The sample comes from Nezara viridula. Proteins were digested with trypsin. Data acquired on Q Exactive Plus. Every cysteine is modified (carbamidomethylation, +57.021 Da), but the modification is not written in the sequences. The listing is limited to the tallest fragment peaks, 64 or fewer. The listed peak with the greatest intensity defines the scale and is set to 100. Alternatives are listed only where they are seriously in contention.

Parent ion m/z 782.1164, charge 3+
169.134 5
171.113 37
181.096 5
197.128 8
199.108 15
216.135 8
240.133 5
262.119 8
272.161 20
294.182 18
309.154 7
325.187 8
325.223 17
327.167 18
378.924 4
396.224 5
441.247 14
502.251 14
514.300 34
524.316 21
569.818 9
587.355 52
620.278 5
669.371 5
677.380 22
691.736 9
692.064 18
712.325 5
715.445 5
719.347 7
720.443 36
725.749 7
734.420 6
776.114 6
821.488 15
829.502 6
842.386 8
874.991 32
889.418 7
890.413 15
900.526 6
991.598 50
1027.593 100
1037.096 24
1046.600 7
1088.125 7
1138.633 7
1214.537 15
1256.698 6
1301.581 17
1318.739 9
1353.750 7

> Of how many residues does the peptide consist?
23 residues long.

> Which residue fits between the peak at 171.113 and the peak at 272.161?
Observed difference: 101.048. Matching residue: threonine (T). Residue mass: 101.048.

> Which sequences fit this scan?
AVTPVKPIGGAPTQPTNKPPVFK
Match confidence: 99%

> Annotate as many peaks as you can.
b2+ 171.113, int TP-H2O 181.096, y3++ 197.128, int TP 199.108, b3+ 272.161, y2+ 294.182, int PTQ-H2O 309.154, int PIGG 325.187, int PVK 325.223, int PTQ 327.167, int PIGGA 396.224, int PTNK 441.247, y9++ 514.300, y10-NH3++ 569.818, y5+ 587.355, y12++ 677.380, y20+++ 691.736, y6+ 715.445, prec-H2O+++ 776.114, y17++ 874.991, b11+ 991.598, y9+ 1027.593, y20++ 1037.096, y10-NH3+ 1138.633, y11+ 1256.698, y12+ 1353.750